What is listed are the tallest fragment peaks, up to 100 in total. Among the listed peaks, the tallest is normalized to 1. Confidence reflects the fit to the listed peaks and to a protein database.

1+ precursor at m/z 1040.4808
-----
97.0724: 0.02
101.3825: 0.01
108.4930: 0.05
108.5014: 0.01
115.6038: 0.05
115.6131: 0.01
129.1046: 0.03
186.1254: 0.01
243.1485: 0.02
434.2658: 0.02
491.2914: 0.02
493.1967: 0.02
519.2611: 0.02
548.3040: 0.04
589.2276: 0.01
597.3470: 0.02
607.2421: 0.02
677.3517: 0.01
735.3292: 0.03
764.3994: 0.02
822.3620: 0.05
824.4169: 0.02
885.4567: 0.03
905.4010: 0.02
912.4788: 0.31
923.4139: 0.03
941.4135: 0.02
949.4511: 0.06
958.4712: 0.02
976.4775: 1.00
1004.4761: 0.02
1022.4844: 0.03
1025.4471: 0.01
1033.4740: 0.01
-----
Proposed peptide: SEFEGGKSTV - good, 90%
Modifications: none
Molecular formula: C44H69N11O18
Precursor mass error: -8.3 ppm
Explained intensity: 16%
Cleavages seen: 8 of 9
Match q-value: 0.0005
Protein: Nuclear pore complex protein Nup88 (NUP88, Q99567)
Protein positions: 144-153
Annotation: b8 = 822.3620, y6 = 548.3040, b9 = 923.4139, b7 = 735.3292, prec-18 = 1022.4844, b9-18 = 905.4010, y8 = 824.4169, b6 = 607.2421, y4 = 434.2658, y5 = 491.2914, b4 = 493.1967, b6-18 = 589.2276, y7 = 677.3517

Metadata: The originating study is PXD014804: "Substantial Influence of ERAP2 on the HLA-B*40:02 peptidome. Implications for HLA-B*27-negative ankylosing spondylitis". Species: Homo sapiens. Sample details: strain: HMy2.C1R transfected with HLA-B*40:02; material: B lymphoblastoid cells; extract: HLA class I-bound peptides (W6/32 immunoaffinity, acid elution). Protease digestion: not performed. MS2 spectra: HCD, acquired on Q Exactive.